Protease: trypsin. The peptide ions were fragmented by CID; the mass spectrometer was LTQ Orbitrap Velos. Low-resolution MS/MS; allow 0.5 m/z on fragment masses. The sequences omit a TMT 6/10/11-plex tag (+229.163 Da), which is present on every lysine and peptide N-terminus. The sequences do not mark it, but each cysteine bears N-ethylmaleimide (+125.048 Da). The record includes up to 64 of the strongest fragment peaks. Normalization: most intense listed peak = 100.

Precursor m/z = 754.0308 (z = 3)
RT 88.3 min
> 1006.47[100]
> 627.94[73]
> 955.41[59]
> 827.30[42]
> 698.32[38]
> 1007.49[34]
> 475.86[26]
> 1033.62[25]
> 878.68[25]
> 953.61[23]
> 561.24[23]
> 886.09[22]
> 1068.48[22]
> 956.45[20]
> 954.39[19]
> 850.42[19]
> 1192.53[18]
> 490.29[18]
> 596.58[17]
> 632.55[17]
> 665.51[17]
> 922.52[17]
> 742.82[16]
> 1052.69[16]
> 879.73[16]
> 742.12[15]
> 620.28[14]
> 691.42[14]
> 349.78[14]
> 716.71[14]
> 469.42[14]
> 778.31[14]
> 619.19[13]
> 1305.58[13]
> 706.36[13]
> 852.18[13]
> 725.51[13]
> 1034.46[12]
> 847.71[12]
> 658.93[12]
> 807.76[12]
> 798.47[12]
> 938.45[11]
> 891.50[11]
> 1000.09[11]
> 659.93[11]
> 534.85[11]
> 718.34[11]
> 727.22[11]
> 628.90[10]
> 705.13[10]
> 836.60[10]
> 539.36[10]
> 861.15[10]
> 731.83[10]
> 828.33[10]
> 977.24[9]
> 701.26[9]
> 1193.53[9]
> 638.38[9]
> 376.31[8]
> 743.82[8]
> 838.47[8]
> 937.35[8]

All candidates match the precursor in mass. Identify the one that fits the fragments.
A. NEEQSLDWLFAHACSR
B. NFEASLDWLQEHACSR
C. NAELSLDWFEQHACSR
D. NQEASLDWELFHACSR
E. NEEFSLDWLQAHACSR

B: NFEASLDWLQEHACSR. How many b and y ions match? 8 for A, 20 for B, 9 for C, 7 for D and 8 for E.

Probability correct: 99%
Fragment annotation:
490.29,y3 +CSR
561.24,y4 +A
698.32,y5 +H
349.78,y5 2+
827.30,y6 +E
955.41,y7 +Q
1068.48,y8 +L
534.85,y8 2+
627.94,y9 2+ +W
742.12,y11 2+ +LD
620.28,b3 +NFE
691.42,b4 +A
778.31,b5 +S
891.50,b6 +L
1006.47,b7 +D
1192.53,b8 +W
1305.58,b9 +L
850.42,b12 2+ +QEH
886.09,b13 2+ +A
1000.09,b14 2+ +C
937.35,y7-H2O
828.33,y6 iso1
956.45,y7 iso1
1007.49,b7 iso1
1193.53,b8 iso1